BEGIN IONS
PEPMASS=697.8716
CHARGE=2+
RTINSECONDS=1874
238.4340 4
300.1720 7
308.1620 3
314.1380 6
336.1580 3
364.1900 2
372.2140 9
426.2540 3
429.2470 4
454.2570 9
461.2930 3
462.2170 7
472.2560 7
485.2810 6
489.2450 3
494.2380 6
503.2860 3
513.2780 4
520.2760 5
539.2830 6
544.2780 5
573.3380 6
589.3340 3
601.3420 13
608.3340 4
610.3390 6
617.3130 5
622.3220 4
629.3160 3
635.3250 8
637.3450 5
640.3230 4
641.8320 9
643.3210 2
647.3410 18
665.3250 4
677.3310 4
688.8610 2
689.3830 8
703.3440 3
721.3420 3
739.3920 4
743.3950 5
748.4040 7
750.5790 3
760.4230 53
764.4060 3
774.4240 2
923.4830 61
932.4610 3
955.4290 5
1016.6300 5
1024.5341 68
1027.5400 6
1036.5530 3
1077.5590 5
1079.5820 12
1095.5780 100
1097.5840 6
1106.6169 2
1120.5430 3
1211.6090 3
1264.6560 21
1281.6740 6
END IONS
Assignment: LWATYLSGQIDK
Assignment confidence: confident, 99%
Molecular formula: C65H99N15O19 | Calculated monoisotopic mass: 1393.7242 Da | Error: +3.2 ppm | Backbone bonds with an ion: 6 of 11 | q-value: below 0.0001 | Measured neutral mass: 1393.729 Da | Order taken from the database: L1-W2, S7-G8, Q9-K12
Explained peaks:
y10 1095.5780
y9 1024.5341
y8 923.4830
y7 760.4230
y6 647.3410
b5 635.3250
b2 300.1720
b6 748.4040
b4 472.2560
y4-H2O 485.2810
y10-H2O²⁺ 539.2830
y7-NH3 743.3950
y10-H2O 1077.5590
b5-H2O 617.3130
internal ATY 336.1580
y6-H2O 629.3160
y4 503.2860
internal YLS 364.1900
p-H2O²⁺ 688.8610

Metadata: The material is from Phytophthora nicotianae. Conditions of this sample: material: zoospore flagella membrane fraction; time: zoospore stage; medium: V8 liquid medium, then 2% water agar for 7 days, zoospores released in water; extract: membrane-enriched (Mem-PER), SDS-PAGE gel band in-gel tryptic digest. The proteins had been digested by trypsin. Measured on timsTOF Pro.